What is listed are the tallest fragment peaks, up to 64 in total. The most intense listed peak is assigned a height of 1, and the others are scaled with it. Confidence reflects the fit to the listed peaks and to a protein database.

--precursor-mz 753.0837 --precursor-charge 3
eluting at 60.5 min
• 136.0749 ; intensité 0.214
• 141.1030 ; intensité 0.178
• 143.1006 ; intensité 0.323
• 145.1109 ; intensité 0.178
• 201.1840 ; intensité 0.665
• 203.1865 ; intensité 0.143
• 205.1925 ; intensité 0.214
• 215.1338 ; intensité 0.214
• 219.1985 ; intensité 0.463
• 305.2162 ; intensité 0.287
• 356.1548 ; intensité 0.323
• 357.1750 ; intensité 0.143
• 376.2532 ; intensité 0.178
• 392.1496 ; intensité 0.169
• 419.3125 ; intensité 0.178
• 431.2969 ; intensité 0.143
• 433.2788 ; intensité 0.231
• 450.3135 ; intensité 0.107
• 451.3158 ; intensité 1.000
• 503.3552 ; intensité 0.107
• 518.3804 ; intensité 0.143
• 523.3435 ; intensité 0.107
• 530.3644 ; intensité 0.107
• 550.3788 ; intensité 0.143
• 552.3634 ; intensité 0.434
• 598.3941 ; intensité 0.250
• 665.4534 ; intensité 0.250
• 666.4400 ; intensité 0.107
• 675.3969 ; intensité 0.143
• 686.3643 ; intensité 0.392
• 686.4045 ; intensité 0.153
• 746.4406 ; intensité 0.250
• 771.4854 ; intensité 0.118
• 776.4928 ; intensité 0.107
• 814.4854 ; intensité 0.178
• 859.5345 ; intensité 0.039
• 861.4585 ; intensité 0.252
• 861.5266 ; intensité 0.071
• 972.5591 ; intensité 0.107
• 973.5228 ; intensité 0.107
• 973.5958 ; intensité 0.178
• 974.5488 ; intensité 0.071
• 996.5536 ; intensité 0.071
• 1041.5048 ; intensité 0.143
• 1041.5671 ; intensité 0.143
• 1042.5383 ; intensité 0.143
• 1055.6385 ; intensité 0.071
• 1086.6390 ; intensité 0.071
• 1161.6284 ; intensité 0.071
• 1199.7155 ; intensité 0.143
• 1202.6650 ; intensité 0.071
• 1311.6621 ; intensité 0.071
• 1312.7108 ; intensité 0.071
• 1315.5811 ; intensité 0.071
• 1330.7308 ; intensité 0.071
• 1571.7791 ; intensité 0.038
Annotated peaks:
| m/z | ion |
|---|---|
| 451.3158 | y1 +K(+304.21) |
| 552.3634 | y2 +T |
| 665.4534 | y3 +L |
| 1042.5383 | y6 +DLC(+45.99) |
| 503.3552 | b2 +(+304.21)-VV |
| 746.4406 | b4 +NE |
| 859.5345 | b5 +I |
| 1086.6390 | b7 +NI |
| 1330.7308 | b9 +ED |
| 1312.7108 | b9-H2O |
| 305.2162 | whole tag |
Best match: (+304.21)-VVNEINIEDLC(+45.99)LTK(+304.21) - 0.99
Elemental formula: C84[13C]14H169N23[15N]2O30S2 | Cleavages seen: 9 of 13 | Protein match: CDGSH iron-sulfur domain-containing protein 2 (CISD2, Q8N5K1) | Species: Homo sapiens | Observed mass: 2256.229 Da | Order not shown by the fragments: V1-V2, N3-E4, N6-I7, L10-C11

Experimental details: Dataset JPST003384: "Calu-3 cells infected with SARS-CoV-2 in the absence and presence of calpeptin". Species of origin: Homo sapiens. Digestion protease: trypsin. Data acquired on TripleTOF 5600.